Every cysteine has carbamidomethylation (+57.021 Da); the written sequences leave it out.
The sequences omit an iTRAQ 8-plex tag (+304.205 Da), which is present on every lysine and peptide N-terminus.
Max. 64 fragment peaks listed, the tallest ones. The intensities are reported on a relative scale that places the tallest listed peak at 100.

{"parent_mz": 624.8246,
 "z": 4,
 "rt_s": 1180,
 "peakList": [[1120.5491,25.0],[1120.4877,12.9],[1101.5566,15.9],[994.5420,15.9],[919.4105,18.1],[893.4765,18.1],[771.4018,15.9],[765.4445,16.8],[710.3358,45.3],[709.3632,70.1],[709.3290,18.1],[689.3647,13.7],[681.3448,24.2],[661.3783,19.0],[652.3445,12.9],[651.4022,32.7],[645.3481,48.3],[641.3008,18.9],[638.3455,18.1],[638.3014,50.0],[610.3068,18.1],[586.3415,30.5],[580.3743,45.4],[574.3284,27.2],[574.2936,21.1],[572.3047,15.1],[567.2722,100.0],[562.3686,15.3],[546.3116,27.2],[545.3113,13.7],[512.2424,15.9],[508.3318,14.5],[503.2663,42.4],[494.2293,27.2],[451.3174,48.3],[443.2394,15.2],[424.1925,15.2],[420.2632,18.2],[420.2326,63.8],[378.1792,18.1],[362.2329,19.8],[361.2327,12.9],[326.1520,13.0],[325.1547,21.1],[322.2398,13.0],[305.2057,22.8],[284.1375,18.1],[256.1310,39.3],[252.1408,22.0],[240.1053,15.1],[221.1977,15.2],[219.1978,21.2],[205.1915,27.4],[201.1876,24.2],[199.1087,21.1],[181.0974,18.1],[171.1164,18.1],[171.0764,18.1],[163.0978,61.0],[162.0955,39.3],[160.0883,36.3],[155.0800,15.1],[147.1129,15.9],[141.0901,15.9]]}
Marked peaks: 451.3174 [y1 +K]; 651.4022 [y3 +AE]; 765.4445 [y4 +N]; 994.5420 [y7 +TAG]; 546.3116 [y8(2+) +P]; 420.2326 [b1 +D]; 567.2722 [b2 +M[+15.9949]]; 638.3014 [b3 +A]; 709.3632 [b4 +A]; 645.3481 [b4-CH4SO]; 610.3068 [a3]; 256.1310 [int PGT]; 512.2424 [int PTAGNA]
Matches: {"DM[+15.9949]AAPGTSSVPAPTAGNAEK": "good, 90%"}
Modifications: oxidation on M2; Elemental formula: C91[13C]14H174N28[15N]2O37S; Share of listed intensity explained: 33%; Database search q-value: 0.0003; Measured neutral mass: 2495.269 Da; Residues the ladder does not order: P5-A12, T14-G16, A18-E19

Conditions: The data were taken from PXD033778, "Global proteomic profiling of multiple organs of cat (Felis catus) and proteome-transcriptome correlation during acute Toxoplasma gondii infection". The sample material stems from Felis catus. Sample details: time: 7 days post-infection. Proteolysis was carried out with trypsin. Recorded on TripleTOF 5600.